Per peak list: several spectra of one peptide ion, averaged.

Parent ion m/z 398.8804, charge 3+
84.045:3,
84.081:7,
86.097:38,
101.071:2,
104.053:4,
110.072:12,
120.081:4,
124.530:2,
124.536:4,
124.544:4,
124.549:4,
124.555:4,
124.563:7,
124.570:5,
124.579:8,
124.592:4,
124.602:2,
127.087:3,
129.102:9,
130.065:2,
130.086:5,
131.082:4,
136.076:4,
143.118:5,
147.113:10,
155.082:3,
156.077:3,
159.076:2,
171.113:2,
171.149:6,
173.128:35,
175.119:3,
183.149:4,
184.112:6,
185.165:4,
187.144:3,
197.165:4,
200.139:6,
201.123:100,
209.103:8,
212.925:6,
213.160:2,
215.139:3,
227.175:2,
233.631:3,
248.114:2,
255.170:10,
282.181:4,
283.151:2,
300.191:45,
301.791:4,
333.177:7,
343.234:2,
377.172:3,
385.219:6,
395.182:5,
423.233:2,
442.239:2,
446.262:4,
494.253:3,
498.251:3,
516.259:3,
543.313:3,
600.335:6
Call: HAWVTGPLGEK
Match confidence: very high
Modifications: none
Share of listed intensity explained: 25%
Cleavages seen: 8 of 10
Taxon: Escherichia coli
Residues the ladder does not order: H1-A2, G9-E10
Fragment annotation:
m/z 86.097: L/I immonium
m/z 110.072: H immonium
m/z 147.113: y1
m/z 129.102: y1-H2O
m/z 209.103: b2
m/z 84.081: K-NH3 immonium
m/z 333.177: y3
m/z 600.335: y6
m/z 130.086: y1-NH3
m/z 395.182: b3
m/z 446.262: y4
m/z 543.313: y5
m/z 84.045: E-H2O immonium
m/z 377.172: b3-H2O
m/z 494.253: b4

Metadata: Sample source (organism): Escherichia coli. Tandem mass spectra were obtained by HCD.